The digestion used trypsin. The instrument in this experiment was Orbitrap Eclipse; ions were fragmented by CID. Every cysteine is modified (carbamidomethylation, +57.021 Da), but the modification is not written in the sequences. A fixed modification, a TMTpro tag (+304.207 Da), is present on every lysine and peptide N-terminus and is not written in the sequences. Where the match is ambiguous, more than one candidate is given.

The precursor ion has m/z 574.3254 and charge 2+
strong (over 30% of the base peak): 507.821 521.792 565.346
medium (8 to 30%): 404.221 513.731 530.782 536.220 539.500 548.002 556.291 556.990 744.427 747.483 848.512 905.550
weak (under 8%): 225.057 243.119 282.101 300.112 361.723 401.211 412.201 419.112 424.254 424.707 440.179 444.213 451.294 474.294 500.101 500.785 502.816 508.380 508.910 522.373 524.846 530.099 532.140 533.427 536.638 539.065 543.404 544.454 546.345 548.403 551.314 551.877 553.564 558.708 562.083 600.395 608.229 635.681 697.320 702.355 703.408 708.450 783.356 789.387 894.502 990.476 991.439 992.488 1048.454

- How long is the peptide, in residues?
  It has 8 residues.

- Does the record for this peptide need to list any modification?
  No, none.

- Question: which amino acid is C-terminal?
  Serine, i.e. S.

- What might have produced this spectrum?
  * VPVFTGHS: 98%

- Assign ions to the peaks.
  521.79 -> b7²⁺, 600.40 -> b3, 747.48 -> b4, 848.51 -> b5, 905.55 -> b6

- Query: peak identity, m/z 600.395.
  The peak at m/z 600.395 is assigned to b3, which represents the first 3 residues (VPV), charge 1+.